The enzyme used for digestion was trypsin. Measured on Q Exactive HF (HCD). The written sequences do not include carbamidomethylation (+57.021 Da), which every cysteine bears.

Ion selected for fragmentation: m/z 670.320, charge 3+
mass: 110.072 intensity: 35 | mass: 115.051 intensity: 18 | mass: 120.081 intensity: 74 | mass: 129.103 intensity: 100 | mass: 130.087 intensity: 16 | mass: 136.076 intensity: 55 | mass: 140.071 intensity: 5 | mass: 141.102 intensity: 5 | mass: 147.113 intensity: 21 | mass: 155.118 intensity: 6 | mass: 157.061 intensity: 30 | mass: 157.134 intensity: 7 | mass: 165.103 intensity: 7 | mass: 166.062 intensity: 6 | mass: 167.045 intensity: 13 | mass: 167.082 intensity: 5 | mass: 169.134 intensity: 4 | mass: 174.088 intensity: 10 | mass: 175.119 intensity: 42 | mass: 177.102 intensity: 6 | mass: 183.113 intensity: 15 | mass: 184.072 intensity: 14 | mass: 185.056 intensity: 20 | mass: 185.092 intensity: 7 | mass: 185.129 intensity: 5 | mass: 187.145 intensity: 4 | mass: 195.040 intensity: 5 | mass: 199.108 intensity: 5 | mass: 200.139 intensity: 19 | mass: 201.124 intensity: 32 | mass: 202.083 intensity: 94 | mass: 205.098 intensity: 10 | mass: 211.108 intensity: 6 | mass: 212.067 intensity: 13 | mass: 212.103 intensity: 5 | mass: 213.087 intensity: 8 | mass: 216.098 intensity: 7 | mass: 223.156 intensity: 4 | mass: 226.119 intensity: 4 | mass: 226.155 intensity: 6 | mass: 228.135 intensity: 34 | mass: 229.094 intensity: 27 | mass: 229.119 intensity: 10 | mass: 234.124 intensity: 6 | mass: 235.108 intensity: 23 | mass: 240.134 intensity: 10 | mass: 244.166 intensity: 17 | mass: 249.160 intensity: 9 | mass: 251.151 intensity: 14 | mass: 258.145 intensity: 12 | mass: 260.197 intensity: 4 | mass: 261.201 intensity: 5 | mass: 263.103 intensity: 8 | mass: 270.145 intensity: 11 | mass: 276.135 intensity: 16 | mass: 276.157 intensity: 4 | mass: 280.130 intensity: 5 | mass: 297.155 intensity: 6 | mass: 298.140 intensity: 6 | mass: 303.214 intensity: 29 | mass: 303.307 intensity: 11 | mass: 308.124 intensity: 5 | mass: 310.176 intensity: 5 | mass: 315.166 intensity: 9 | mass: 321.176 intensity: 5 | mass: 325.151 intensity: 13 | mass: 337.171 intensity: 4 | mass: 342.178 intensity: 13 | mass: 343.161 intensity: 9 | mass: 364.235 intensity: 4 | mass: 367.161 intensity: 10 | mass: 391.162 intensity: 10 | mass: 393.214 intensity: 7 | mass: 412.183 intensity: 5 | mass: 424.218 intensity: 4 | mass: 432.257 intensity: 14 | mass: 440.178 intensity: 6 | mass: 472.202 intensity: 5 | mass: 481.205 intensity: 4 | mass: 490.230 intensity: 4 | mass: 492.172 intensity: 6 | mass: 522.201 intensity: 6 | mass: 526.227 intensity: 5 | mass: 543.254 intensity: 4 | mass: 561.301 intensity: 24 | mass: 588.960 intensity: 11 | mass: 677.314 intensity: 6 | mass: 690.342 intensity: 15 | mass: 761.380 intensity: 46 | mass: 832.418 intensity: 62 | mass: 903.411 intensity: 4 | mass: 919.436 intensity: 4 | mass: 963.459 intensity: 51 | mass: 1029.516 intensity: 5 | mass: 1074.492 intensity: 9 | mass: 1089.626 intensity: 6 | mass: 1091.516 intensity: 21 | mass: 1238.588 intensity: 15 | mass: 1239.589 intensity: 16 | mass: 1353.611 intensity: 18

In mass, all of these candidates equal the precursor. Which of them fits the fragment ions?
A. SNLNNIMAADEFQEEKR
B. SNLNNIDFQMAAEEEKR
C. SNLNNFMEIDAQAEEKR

The answer is B. Matched b and y ions by option: 9 for A, 15 for B and 7 for C.

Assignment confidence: 0.99
Matched peaks: 120.081 [imm. F], 174.088 [a2], 175.119 [y1], 184.072 [b2-H2O], 185.056 [b2-NH3], 200.139 [internal NL-CO], 201.124 [internal ID-CO], 202.083 [b2], 228.135 [internal NL], 229.094 [internal NN], 229.119 [internal ID], 235.108 [internal DF-CO], 240.134 [internal EK-H2O], 258.145 [internal EK], 263.103 [internal DF], 276.135 [internal FQ], 297.155 [b3-H2O], 298.140 [b3-NH3], 303.214 [y2], 315.166 [b3], 342.178 [internal NLN], 343.161 [internal NID], 391.162 [internal DFQ], 412.183 [b4-NH3], 432.257 [y3], 490.230 [internal NIDF], 522.201 [internal DFQM], 526.227 [b5-NH3], 543.254 [b5], 561.301 [y4], 677.314 [y11^2], 690.342 [y5], 761.380 [y6], 832.418 [y7], 963.459 [y8], 1074.492 [y9-NH3], 1091.516 [y9], 1238.588 [y10], 1239.589 [y10 isotope], 1353.611 [y11]